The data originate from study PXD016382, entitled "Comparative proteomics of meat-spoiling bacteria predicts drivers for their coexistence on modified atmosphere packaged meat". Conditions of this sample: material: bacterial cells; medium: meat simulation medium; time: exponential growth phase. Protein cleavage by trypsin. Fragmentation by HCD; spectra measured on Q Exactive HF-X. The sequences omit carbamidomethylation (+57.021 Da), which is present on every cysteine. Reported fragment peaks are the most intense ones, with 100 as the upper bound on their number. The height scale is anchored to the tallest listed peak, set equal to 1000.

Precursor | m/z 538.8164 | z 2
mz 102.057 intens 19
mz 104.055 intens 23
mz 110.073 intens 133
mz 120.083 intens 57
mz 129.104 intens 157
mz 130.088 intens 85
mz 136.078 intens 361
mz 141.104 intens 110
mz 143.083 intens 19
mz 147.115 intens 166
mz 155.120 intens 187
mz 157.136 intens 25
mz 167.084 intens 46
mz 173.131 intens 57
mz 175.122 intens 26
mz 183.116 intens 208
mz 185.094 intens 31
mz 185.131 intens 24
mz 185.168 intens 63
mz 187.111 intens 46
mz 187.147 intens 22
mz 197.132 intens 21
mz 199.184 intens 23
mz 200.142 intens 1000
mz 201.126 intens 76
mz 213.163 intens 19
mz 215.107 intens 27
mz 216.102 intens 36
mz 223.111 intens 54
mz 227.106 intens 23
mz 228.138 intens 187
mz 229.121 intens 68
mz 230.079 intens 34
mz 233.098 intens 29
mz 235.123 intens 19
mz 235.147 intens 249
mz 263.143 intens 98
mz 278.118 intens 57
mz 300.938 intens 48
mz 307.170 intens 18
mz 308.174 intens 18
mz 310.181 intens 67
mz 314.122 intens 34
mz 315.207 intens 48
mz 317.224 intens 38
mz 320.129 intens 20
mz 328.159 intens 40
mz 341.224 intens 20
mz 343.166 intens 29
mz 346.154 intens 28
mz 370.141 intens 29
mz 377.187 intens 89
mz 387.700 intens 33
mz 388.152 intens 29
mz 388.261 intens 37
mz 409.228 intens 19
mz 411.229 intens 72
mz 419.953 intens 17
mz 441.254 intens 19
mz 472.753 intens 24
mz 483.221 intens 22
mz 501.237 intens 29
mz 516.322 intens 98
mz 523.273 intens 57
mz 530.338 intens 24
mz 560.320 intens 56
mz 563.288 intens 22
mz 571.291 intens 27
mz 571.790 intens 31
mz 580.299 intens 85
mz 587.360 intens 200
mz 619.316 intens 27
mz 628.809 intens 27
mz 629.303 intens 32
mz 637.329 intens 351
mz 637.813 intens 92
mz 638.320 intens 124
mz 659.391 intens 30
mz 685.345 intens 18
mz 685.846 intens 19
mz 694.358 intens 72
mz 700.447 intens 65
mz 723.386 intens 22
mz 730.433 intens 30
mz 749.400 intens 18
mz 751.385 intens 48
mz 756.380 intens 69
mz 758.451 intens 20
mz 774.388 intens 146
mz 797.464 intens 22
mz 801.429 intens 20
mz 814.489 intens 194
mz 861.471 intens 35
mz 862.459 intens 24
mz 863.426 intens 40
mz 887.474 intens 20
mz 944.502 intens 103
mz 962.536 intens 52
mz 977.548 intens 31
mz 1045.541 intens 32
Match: VYNIAGAAGLK
How sure: 99%
Mods: none
Theoretical neutral mass: 1075.6026 Da
Mass error: +14.5 ppm
Matched intensity: 27%
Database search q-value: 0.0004
Protein: Cell division protein FtsL (ftsL, A0A2R8A1B7)
Residues: 104-114
Species: Carnobacterium divergens
Observed mass: 1075.618 Da
Fragment assignments: 129.104 = y1-H2O | 130.088 = y1-NH3 | 136.078 = imm Y | 147.115 = y1 | 235.147 = a2 | 263.143 = b2 | 317.224 = y3 | 377.187 = b3 | 388.261 = y4 | 516.322 = y6 | 587.360 = y7 | 700.447 = y8 | 797.464 = y9-NH3 | 814.489 = y9 | 977.548 = y10